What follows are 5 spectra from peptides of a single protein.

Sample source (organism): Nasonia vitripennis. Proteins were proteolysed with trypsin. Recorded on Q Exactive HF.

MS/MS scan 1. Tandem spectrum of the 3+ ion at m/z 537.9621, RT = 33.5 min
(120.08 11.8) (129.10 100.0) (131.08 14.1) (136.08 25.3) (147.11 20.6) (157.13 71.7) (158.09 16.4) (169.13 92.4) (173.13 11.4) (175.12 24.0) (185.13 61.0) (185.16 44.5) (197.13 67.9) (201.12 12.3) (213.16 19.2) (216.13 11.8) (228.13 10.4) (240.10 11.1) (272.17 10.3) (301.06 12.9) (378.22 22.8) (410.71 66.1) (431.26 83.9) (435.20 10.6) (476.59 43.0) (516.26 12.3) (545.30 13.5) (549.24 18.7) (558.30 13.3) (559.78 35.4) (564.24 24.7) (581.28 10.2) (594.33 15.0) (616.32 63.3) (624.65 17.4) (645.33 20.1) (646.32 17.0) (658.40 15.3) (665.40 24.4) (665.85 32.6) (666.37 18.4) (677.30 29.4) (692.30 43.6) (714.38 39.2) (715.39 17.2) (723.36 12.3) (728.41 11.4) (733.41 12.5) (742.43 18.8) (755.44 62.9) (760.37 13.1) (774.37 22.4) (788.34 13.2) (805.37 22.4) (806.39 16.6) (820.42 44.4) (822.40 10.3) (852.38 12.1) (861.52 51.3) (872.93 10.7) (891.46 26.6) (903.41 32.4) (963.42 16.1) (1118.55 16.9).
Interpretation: ALPVISKEESGQTPR - 99%
Matched peaks:
157.13,a(2)
158.09,y(1)-NH3
175.12,y(1)
185.13,b(2)
272.17,y(2)
476.59,y(13)+++
516.26,y(9)++
558.30,y(5)
559.78,y(10)++
616.32,y(11)++
645.33,y(6)
665.85,y(12)++
714.38,y(13)++
774.37,y(7)
903.41,y(8)
1118.55,y(10)
Likely also present: ALAPEYAAAAK (2+), giving y(1) 147.11, y(5) 431.26, y(6) 594.33, y(7) 723.36, y(8) 820.42, y(9) 891.46

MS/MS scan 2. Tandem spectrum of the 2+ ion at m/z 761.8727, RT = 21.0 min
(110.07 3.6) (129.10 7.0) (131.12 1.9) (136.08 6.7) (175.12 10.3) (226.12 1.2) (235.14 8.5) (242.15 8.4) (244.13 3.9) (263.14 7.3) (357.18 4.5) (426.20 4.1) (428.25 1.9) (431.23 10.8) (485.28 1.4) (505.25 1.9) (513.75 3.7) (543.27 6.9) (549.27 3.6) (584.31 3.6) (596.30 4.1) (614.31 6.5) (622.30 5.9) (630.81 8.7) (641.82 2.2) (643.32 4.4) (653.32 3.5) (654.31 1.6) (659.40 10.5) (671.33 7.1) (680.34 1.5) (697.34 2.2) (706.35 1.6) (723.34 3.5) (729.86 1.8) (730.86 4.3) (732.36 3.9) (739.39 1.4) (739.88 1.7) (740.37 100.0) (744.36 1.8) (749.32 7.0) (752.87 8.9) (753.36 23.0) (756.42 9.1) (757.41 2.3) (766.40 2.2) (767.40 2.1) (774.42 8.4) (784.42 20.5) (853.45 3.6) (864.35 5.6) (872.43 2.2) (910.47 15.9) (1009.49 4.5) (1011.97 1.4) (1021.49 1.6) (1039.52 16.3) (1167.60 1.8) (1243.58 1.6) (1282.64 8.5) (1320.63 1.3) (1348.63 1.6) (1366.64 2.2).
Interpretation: YVYAHDDTNRLR - 99%
Matched peaks:
110.07,H immonium
136.08,Y immonium
175.12,y(1)
235.14,a(2)
263.14,b(2)
426.20,b(3)
505.25,y(8)-NH3++
513.75,y(8)++
549.27,y(9)++
622.30,y(10)-NH3++
630.81,y(10)++
659.40,y(5)
671.33,y(11)-H2O++
680.34,y(11)++
749.32,b(6)
752.87,precursor-H2O++
753.36,precursor-NH3++
756.42,y(6)-H2O
774.42,y(6)
864.35,b(7)
872.43,y(7)-NH3
1009.49,y(8)-NH3
1243.58,y(10)-NH3
1320.63,a(11)
1348.63,b(11)

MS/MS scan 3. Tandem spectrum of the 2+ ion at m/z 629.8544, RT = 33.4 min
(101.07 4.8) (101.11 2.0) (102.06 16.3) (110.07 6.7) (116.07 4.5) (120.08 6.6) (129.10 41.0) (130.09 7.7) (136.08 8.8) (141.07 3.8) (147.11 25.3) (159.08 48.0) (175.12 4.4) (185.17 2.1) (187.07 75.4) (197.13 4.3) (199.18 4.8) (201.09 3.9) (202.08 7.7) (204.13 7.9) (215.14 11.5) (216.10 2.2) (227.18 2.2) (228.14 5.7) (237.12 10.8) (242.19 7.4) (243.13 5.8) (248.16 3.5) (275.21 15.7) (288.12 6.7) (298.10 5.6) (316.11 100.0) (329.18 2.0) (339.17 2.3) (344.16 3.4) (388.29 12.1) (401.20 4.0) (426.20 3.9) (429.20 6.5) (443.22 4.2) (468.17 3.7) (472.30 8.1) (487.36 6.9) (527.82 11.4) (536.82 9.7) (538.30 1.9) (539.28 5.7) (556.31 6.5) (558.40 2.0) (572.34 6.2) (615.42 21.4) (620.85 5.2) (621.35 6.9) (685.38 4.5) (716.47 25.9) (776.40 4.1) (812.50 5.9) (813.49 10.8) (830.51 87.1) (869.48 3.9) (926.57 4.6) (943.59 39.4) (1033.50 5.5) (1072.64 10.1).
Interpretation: DAEINTGAVLKK - 99%
Matched peaks:
101.11,K immonium
102.06,E immonium
129.10,y(1)-H2O
130.09,y(1)-NH3
147.11,y(1)
159.08,a(2)
187.07,b(2)
201.09,internal AE
215.14,internal EI-CO
216.10,internal NT
228.14,internal IN
242.19,internal LK
243.13,internal EI
275.21,y(2)
288.12,a(3)
298.10,b(3)-H2O
316.11,b(3)
329.18,internal INT
344.16,internal NTGA
388.29,y(3)
401.20,a(4)
429.20,b(4)
472.30,y(9)++
487.36,y(4)
527.82,y(10)-H2O++
536.82,y(10)++
558.40,y(5)
572.34,y(11)++
615.42,y(6)
620.85,precursor-H2O++
621.35,precursor-H2O++ M+1
716.47,y(7)
812.50,y(8)-H2O
830.51,y(8)
926.57,y(9)-NH3
943.59,y(9)
1072.64,y(10)

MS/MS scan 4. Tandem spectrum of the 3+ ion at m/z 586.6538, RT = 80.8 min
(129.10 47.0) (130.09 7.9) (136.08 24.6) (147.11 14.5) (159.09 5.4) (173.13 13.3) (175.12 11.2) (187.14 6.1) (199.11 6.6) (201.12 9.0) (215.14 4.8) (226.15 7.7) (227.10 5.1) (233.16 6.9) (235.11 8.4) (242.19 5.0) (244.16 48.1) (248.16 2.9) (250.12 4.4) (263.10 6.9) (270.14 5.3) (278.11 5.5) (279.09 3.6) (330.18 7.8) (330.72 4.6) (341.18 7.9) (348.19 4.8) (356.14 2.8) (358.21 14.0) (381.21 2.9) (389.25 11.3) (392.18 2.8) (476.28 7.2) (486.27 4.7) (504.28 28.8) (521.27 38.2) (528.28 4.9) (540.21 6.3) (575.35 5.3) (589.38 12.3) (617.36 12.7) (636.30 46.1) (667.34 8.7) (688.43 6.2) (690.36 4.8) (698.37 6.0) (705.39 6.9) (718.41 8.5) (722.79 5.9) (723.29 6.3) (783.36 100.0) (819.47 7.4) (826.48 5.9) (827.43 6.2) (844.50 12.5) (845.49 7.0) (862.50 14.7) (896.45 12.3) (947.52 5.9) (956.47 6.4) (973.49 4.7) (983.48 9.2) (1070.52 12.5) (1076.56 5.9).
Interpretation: IKFSIVSSIFDYNPK - 99%
Matched peaks:
129.10,y(1)-H2O
130.09,y(1)-NH3
136.08,Y immonium
147.11,y(1)
173.13,internal SI-CO
201.12,internal SI
226.15,y(2)-H2O
235.11,internal FS
242.19,b(2)
244.16,y(2)
250.12,internal YN-CO
263.10,internal FD
278.11,internal YN
279.09,internal DY
330.18,internal FSI-H2O
341.18,y(3)-NH3
348.19,internal FSI
358.21,y(3)
389.25,b(3)
392.18,y(6)++
476.28,b(4)
521.27,y(4)
540.21,internal FDYN
589.38,b(5)
636.30,y(5)
688.43,b(6)
783.36,y(6)
844.50,b(8)-H2O
845.49,b(8)-NH3
862.50,b(8)
896.45,y(7)
983.48,y(8)
1070.52,y(9)

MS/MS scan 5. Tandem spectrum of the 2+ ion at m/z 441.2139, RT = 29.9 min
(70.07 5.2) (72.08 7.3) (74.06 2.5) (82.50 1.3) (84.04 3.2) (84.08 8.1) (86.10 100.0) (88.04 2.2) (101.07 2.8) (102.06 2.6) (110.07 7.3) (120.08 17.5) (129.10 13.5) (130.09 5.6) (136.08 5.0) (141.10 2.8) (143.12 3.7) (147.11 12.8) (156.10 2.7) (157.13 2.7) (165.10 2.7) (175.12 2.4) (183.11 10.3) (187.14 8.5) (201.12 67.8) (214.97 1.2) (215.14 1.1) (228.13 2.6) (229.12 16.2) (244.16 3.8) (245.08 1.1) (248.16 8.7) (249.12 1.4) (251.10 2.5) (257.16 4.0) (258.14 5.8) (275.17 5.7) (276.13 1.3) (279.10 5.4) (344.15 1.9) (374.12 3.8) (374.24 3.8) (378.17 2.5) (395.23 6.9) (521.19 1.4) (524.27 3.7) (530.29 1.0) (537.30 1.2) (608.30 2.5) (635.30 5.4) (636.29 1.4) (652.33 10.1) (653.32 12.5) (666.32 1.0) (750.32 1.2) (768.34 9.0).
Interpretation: LDEEFTK - 90%
Matched peaks:
74.06,T immonium
84.04,E-H2O immonium
84.08,K-NH3 immonium
86.10,L/I immonium
88.04,D immonium
102.06,E immonium
120.08,F immonium
129.10,y(1)-H2O
130.09,y(1)-NH3
147.11,y(1)
201.12,a(2)
229.12,b(2)
245.08,internal DE
248.16,y(2)
249.12,internal FT
374.12,internal DEE
378.17,internal EFT
395.23,y(3)
521.19,internal DEEF
524.27,y(4)
635.30,y(5)-H2O
636.29,y(5)-NH3
653.32,y(5)
750.32,y(6)-H2O
768.34,y(6)
Likely also present: DIDYVQK (2+), giving y(2) 275.17, b(3) 344.15, y(3) 374.24, y(4) 537.30, y(5) 652.33

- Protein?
  Eukaryotic translation initiation factor 3 subunit C (A0A7M7QF20).

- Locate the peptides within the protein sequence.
  ALPVISKEESGQTPR (87-101), DAEINTGAVLKK (298-309), IKFSIVSSIFDYNPK (351-365), LDEEFTK (426-432), YVYAHDDTNRLR (518-529).

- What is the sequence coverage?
  Coverage: 61 of 886 residues, 7%.